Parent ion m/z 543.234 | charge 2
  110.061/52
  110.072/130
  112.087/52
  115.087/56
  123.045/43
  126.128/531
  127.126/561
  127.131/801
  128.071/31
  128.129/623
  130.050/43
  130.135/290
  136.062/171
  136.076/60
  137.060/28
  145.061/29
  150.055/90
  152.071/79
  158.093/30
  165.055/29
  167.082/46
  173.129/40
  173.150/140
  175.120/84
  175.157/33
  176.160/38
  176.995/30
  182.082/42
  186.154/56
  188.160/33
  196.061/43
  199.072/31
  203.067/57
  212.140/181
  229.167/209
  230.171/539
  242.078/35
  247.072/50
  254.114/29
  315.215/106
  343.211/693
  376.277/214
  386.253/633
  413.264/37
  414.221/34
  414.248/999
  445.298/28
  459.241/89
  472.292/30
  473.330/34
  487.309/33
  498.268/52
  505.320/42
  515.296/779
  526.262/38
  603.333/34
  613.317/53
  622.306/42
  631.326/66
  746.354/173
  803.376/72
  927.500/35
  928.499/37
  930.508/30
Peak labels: -
Top hit: no peptide assigned
Neutral mass: 1084.453 Da

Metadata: Sample source (organism): Mus musculus. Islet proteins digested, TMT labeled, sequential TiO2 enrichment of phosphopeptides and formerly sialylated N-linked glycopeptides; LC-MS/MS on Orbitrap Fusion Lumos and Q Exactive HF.